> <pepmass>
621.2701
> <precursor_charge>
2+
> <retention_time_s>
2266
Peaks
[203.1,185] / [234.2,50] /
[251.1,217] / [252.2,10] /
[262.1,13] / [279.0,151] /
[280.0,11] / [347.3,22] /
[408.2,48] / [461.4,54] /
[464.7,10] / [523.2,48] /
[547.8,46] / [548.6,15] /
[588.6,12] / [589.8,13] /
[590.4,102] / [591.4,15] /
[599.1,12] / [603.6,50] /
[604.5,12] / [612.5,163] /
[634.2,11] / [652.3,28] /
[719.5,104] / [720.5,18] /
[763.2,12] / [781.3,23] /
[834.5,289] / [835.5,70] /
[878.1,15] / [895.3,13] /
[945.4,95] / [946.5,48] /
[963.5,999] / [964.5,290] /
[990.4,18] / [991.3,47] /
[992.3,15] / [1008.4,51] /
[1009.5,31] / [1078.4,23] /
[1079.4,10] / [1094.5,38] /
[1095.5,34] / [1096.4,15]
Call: FMEDEENLSK
Posterior probability: 99%
Molecular formula: C52H80N12O21S | Theoretical neutral mass: 1240.5282 Da | Mass error: -2.0 ppm | Intensity explained: 88% | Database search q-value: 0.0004 | Order not shown by the fragments: none
Peak annotations: 234.2: y2 | 251.1: a2 | 279.0: b2 | 347.3: y3 | 408.2: b3 | 461.4: y4 | 523.2: b4 | 547.8: y9++ | 590.4: y5 | 591.4: y5 isotope | 612.5: precursor-H2O++ | 652.3: b5 | 719.5: y6 | 720.5: y6 isotope | 781.3: b6 | 834.5: y7 | 835.5: y7 isotope | 945.4: y8-H2O | 963.5: y8 | 964.5: y8 isotope | 990.4: b8-H2O | 991.3: b8-NH3 | 992.3: b8-NH3 isotope | 1008.4: b8 | 1009.5: b8 isotope | 1078.4: b9-NH3 | 1079.4: b9-NH3 isotope | 1094.5: y9 | 1095.5: b9 | 1096.4: b9 isotope

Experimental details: Species of origin: Bacteroides thetaiotaomicron. Peptides were generated by digestion with trypsin. The peptide ions were fragmented by CID; the mass spectrometer was LTQ Orbitrap Classic. The fragment scans are low resolution (about ±0.5 m/z).